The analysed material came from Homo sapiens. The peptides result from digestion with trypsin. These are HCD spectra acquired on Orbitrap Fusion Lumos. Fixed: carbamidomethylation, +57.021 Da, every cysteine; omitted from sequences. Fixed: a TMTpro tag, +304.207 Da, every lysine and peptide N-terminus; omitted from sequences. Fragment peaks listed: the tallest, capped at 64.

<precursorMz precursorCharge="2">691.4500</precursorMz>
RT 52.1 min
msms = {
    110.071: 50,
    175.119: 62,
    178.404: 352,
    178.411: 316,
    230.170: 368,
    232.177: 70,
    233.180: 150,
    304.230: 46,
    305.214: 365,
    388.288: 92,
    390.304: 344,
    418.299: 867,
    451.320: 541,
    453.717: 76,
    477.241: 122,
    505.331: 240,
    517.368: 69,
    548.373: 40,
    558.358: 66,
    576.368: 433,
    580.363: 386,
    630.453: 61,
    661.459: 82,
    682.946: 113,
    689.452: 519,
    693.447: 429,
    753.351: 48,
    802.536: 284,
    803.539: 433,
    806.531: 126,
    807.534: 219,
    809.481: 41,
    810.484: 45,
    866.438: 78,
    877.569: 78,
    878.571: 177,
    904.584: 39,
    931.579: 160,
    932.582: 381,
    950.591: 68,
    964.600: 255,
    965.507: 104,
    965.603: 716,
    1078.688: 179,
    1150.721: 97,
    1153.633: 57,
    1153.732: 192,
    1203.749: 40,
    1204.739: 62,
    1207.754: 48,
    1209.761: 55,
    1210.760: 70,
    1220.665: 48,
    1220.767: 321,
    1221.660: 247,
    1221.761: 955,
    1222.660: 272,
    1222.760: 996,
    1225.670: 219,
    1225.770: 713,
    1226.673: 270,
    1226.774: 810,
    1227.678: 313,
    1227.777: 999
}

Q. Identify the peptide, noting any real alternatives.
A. ISAIIEK
Probability: 85%
Also possible: ISAILEK, probability 10%
Leucine and isoleucine cannot be told apart here.

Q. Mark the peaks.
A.
305.214,tag ion
390.304,a1
418.299,b1
451.320,y1
505.331,b2
548.373,a3
558.358,b3-H2O
576.368,b3
580.363,y2
661.459,a4
689.452,b4
693.447,y3
802.536,b5
806.531,y4
877.569,y5
931.579,b6
964.600,y6

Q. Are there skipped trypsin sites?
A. None were missed.

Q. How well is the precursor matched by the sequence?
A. Calculation gives m/z 691.4491, hence an error of +1.2 ppm.

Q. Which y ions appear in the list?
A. y1, y2, y3, y4, y5 and y6.